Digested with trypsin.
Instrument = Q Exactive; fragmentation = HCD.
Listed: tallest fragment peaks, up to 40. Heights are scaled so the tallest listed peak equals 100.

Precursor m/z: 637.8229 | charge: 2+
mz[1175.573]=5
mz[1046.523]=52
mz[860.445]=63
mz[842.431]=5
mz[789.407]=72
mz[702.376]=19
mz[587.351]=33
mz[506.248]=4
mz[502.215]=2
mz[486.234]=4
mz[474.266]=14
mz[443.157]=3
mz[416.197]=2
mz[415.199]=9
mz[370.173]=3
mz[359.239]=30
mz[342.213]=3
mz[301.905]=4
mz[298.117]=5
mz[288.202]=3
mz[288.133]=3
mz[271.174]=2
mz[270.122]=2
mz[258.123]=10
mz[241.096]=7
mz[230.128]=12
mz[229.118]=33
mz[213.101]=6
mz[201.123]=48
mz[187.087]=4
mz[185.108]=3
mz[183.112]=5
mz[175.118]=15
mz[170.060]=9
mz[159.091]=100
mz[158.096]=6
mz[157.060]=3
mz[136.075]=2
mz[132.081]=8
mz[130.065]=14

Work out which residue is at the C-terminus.
Arginine (R)

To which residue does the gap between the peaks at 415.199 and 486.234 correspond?
gap=71.035; residue=alanine (A); residue mass=71.037

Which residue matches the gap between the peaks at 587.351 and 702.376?
Difference 115.025, in line with aspartate (D) (residue mass 115.027).

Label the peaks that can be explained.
{"159.091": "immonium W", "175.118": "y1", "201.123": "a2", "229.118": "b2", "230.128": "int(WA-CO)", "258.123": "int(WA)", "271.174": "y2-NH3", "288.202": "y2", "342.213": "y3-NH3", "359.239": "y3", "415.199": "b3", "474.266": "y4", "486.234": "b4", "587.351": "y5", "702.376": "y6", "789.407": "y7", "842.431": "y8-H2O", "860.445": "y8", "1046.523": "y9", "1175.573": "y10"}

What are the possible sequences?
VEWASDLDALR - 99%

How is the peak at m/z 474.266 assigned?
You are looking at y4 at m/z 474.266, which corresponds to the last 4 residues (DALR), charge 1+.

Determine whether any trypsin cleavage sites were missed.
No.

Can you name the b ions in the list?
b2, b3 and b4.

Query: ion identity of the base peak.
m/z 159.091 is assigned as immonium W, that is, the immonium ion of tryptophan.